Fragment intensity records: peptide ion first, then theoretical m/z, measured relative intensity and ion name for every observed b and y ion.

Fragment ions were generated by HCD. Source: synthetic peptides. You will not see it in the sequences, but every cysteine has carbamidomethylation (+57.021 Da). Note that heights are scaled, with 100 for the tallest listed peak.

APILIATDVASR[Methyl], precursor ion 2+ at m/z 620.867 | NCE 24
peak 169.097 / 12 "b2"
peak 276.167 / 5 "y2"
peak 282.181 / 30 "b3"
peak 347.204 / 4 "y3"
peak 395.265 / 49 "b4"
peak 446.272 / 7 "y4"
peak 480.280 / 1 "y9(2+)"
peak 508.349 / 41 "b5"
peak 536.822 / 4 "y10(2+)"
peak 561.299 / 14 "y5"
peak 579.386 / 17 "b6"
peak 585.348 / 20 "y11(2+)"
peak 662.347 / 36 "y6"
peak 680.434 / 5 "b7"
peak 733.384 / 100 "y7"
peak 795.461 / 3 "b8"
peak 846.468 / 73 "y8"
peak 894.529 / 2 "b9"
peak 959.552 / 42 "y9"
peak 1072.636 / 12 "y10"

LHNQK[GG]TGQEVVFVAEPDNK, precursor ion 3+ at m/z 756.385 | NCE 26
peak 147.113 / 13 "y1"
peak 251.150 / 25 "b2"
peak 261.156 / 10 "y2"
peak 473.235 / 61 "y4"
peak 493.252 / 7 "b4"
peak 511.262 / 12 "b8(2+)"
peak 575.784 / 43 "b9(2+)"
peak 602.278 / 22 "y5"
peak 625.318 / 84 "b10(2+)"
peak 673.315 / 56 "y6"
peak 674.852 / 39 "b11(2+)"
peak 735.390 / 11 "b5"
peak 748.386 / 35 "b12(2+)"
peak 772.384 / 48 "y7"
peak 797.920 / 15 "b13(2+)"
peak 833.439 / 9 "b14(2+)"
peak 836.437 / 11 "b6"
peak 919.452 / 100 "y8"
peak 1018.520 / 61 "y9"
peak 1117.589 / 10 "y10"
peak 1246.631 / 7 "y11"
peak 1249.628 / 8 "b10"
peak 1348.697 / 10 "b11"

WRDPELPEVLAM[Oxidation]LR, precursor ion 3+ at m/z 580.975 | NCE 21
peak 175.119 / 1 "y1"
peak 288.203 / 2 "y2"
peak 310.183 / 4 "y5(2+)"
peak 342.659 / 2 "b5(2+)"
peak 359.718 / 4 "y6(2+)"
peak 399.201 / 10 "b6(2+)"
peak 435.238 / 5 "y3"
peak 447.727 / 8 "b7(2+)"
peak 472.765 / 100 "y8(2+)"
peak 506.276 / 25 "y4"
peak 512.248 / 12 "b8(2+)"
peak 529.307 / 5 "y9(2+)"
peak 561.783 / 24 "b9(2+)"
peak 618.325 / 10 "b10(2+)"
peak 619.360 / 25 "y5"
peak 653.843 / 3 "b11(2+)"
peak 684.310 / 13 "b5"
peak 718.428 / 12 "y6"
peak 727.361 / 1 "b12(2+)"
peak 797.394 / 51 "b6"
peak 847.471 / 6 "y7"
peak 944.523 / 13 "y8"
peak 1023.489 / 7 "b8"
peak 1122.558 / 4 "b9"